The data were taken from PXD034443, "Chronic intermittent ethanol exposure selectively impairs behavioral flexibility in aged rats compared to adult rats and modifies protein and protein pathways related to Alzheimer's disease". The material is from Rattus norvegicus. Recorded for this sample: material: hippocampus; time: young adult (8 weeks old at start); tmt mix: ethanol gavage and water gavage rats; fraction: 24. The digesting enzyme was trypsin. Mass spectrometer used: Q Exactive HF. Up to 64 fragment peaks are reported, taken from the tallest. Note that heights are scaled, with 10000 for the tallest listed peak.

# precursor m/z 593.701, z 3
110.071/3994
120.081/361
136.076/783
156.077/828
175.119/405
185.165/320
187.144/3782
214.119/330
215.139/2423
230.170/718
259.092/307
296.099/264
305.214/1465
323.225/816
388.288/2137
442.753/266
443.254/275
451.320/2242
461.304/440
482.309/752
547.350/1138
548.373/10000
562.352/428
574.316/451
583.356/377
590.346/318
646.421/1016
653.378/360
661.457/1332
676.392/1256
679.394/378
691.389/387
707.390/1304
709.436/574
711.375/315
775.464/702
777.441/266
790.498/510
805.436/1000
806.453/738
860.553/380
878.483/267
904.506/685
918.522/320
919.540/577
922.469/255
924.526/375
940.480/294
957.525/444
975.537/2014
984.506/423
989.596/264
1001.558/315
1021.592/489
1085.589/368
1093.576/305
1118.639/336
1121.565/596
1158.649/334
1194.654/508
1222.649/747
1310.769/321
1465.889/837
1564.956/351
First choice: TLVNK[TMTpro]EELPK[TMTpro]
Est. probability: 0.99
Competing matches: -
Molecular formula: C68[13C]14H141N15[15N]4O23
Theoretical neutral mass: 1778.0799 Da
Matched intensity: 54%
Cleavages seen: 7 of 9
Protein: Polymerase delta-interacting protein 3 (Poldip3, A6HT84)
Residues whose order the peaks leave open: T1-L2, N4-K5
Explained peaks: 187.144 a2 | 214.119 internal-VN | 215.139 b2 | 259.092 internal-EE | 305.214 whole tag | 451.320 y1 | 547.350 internal-NK[TMTpro] | 548.373 y2 | 562.352 internal-K[TMTpro]E | 646.421 internal-VNK[TMTpro] | 661.457 y3 | 676.392 internal-NK[TMTpro]E | 775.464 internal-VNK[TMTpro]E | 790.498 y4 | 805.436 internal-NK[TMTpro]EE | 860.553 b5 | 919.540 y5 | 989.596 b6 | 1118.639 b7 | 1310.769 b9-H2O | 1465.889 y7 | 1564.956 y8